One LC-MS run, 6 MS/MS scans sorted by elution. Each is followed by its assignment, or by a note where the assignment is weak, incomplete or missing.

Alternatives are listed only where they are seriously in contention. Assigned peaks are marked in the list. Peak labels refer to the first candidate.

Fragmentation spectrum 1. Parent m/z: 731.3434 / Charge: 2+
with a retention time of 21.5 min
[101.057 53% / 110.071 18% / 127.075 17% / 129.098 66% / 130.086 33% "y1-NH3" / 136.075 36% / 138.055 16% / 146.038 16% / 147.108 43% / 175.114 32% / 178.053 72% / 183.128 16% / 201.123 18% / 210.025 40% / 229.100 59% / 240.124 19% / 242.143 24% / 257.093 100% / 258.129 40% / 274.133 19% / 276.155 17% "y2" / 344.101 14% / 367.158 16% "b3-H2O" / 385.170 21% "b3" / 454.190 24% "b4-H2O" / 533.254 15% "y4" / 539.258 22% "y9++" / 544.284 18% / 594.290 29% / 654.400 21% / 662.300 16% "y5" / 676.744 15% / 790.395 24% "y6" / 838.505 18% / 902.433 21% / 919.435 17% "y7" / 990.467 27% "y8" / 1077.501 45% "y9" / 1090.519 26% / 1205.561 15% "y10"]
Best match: (+27.99)-DLQSAEKEEQEK [80%]

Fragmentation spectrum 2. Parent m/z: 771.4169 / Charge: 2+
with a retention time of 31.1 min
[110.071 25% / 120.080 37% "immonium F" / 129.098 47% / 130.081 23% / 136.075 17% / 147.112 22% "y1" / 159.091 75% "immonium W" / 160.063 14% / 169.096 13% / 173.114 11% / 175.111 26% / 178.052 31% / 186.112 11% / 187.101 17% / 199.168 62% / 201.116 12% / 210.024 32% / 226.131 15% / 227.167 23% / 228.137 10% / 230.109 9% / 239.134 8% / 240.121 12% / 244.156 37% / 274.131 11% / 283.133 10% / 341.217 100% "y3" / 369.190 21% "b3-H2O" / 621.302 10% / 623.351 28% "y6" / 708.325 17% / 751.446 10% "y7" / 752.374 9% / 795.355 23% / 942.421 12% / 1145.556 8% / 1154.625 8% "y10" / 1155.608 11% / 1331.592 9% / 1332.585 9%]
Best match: LSWFQQKPGQPPK at M+1 [60%]

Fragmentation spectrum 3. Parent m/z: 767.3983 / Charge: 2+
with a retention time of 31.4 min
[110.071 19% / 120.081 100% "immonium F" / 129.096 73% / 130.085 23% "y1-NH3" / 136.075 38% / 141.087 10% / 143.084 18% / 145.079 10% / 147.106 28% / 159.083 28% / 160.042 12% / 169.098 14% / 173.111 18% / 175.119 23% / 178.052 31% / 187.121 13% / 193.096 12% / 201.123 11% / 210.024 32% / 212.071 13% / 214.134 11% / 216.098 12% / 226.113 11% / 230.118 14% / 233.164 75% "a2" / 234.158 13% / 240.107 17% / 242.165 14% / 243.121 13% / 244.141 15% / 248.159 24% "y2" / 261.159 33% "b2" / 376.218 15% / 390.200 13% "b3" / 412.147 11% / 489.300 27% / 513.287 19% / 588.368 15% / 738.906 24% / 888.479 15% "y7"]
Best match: FLEQQNQVLE(+57.02)TK [35%]

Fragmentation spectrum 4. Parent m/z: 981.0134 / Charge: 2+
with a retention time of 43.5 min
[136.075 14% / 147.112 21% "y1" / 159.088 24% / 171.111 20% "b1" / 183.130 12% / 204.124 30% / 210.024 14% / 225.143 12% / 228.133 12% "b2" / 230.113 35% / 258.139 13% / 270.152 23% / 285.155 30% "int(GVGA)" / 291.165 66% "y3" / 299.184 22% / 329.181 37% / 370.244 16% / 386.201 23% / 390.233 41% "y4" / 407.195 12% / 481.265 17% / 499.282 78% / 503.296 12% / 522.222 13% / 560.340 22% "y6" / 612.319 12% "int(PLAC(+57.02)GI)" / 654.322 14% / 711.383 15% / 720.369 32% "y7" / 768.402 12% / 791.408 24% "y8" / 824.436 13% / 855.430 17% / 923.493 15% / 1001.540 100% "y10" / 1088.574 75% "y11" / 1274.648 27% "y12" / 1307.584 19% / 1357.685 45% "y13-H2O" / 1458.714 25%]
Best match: (+57.02)-IGVGAMTWSPLAC(+57.02)GIVSGK [50%] / IGVGAM(+57.02)TWSPLAC(+57.02)GIVSGK [30%]

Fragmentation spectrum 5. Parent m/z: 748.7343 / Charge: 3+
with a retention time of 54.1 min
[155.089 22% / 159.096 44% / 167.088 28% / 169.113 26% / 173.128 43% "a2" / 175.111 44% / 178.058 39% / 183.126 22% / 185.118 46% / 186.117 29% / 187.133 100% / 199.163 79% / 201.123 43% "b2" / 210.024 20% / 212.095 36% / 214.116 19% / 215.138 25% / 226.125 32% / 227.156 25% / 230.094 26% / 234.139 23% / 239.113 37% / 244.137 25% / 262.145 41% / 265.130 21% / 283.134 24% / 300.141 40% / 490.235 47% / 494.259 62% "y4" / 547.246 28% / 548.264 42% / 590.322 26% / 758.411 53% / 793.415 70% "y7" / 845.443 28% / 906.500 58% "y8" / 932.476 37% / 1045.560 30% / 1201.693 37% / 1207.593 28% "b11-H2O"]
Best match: LSSSIVH(+57.02)EIDSILGNKPYSK [15%] / LSSSIVHEID(+57.02)SILGNKPYSK [10%] / LSSSIVHE(+57.02)IDSILGNKPYSK [10%]

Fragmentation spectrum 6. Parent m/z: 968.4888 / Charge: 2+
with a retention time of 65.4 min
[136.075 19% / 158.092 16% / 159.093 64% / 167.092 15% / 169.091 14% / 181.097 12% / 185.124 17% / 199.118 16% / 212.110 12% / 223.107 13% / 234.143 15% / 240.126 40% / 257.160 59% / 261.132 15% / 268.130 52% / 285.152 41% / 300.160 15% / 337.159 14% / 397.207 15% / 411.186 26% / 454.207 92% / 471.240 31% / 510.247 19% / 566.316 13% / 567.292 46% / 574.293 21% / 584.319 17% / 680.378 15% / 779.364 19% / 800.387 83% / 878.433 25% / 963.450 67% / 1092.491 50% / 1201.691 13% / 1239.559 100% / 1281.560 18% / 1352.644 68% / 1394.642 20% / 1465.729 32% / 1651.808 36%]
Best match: no confident match

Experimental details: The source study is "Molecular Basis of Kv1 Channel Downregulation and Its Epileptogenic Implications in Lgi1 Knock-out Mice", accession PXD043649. Species sampled: Mus musculus. Proteolytic enzyme: trypsin. The instrument in this experiment was Q Exactive.